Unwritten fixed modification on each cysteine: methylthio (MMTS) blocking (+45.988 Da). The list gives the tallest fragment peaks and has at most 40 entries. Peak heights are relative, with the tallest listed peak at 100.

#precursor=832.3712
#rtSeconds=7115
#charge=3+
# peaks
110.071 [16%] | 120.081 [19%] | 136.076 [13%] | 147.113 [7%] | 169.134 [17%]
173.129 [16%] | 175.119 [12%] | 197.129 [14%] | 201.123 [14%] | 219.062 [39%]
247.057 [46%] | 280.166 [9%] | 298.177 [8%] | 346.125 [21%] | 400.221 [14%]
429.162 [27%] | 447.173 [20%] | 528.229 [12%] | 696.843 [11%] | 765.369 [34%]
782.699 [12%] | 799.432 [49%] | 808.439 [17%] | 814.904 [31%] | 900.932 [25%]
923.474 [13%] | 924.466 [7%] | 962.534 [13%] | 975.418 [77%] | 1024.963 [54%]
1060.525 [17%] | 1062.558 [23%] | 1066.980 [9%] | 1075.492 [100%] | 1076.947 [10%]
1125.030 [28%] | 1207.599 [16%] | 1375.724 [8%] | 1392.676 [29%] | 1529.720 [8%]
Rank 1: CPVTVCGDVHGQFHDLMELFR 0.99
Chemical formula: C107H163N29O30S5; Precursor error: +7.7 ppm; Matched intensity: 84%; Order taken from the database: G7-D8, G11-Q12, L16-F20
Fragment ions: imm H 110.071, imm F 120.081, internal-PV-CO 169.134, internal-VT-CO 173.129, y1 175.119, internal-PV 197.129, internal-VT 201.123, a2 219.062, b2 247.057, internal-PVT-H2O 280.166, internal-PVT 298.177, b3 346.125, b4-H2O 429.162, b4 447.173, b5-H2O 528.229, y11^2 696.843, y12^2 765.369, y20^3 782.699, y6 808.439, y13^2 814.904, y15^2 900.932, y7 923.474, y16^2 975.418, y17^2 1024.963, y8 1060.525, y18-NH3^2 1066.980, y18^2 1075.492, y19^2 1125.030, y9 1207.599, y11 1392.676, y12 1529.720

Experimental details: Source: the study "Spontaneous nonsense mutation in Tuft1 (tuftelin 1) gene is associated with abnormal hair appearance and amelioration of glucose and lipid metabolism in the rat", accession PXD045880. Sample organism: Rattus norvegicus. Conditions of this sample: strain: BXH6 recombinant inbred; material: liver; genotype: Tuft1 nonsense mutant. For digestion, trypsin was used. Fragment spectra were generated by HCD and measured on Orbitrap Exploris 480.